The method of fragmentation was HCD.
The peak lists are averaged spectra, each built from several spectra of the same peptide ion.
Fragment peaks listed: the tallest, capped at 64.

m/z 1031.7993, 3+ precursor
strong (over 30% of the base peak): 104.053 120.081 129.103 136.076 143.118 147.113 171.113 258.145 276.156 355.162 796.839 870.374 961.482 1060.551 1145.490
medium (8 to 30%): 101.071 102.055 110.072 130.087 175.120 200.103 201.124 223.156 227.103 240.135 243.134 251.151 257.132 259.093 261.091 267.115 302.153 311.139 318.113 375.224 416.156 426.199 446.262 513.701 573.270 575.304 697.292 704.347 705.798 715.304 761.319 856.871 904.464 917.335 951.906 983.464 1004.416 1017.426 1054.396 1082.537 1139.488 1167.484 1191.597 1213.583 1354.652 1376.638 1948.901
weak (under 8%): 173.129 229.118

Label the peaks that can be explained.
| m/z | ion |
|---|---|
| 147.113 | y1+ +K |
| 276.156 | y2+ +E |
| 375.224 | y3+ +V |
| 446.262 | y4+ +A |
| 575.304 | y5+ +E |
| 704.347 | y6+ +E |
| 904.464 | y8+ +SI |
| 961.482 | y9+ +G |
| 1060.551 | y10+ +V |
| 1191.597 | y11+ +M |
| 1354.652 | y12+ +Y |
| 1948.901 | y17+ |
| 171.113 | b2+ +GI |
| 302.153 | b3+ +M |
| 1145.490 | b10+ |
| 697.292 | b12++ +PE(na) |
| 761.319 | b13++ +Q |
| 796.839 | b14++ +A |
| 870.374 | b15++ +F |
| 951.906 | b16++ +Y |
| 1017.426 | b17++ +M |
| 129.103 | y1-H2O+ |
| 130.087 | y1-NH3+ |
| 258.145 | y2-H2O+ |
| 143.118 | a2+ |
| 173.129 | SI-CO internal |
| 200.103 | QA internal |
| 201.124 | SI internal |
| 223.156 | HL-CO internal |
| 229.118 | VE internal |
| 243.134 | IE internal |
| 251.151 | HL internal |
| 259.093 | EE internal |
| 261.091 | ME internal |
| 311.139 | FY internal |
| 318.113 | MEG internal |
| 416.156 | YDH internal |
| 101.071 | imm Q |
| 102.055 | imm E |
| 104.053 | imm M |
| 110.072 | imm H |
| 120.081 | imm F |
| 136.076 | imm Y |

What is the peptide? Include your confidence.
GIMEGEYDHLPEQAFYMVGSIEEAVEK with a sodium ion in place of a proton (+21.982 Da); the site is not settled (prob. 99%)

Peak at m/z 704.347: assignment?
m/z 704.347 corresponds to y6+, i.e. the last 6 residues (EEAVEK), charge 1+.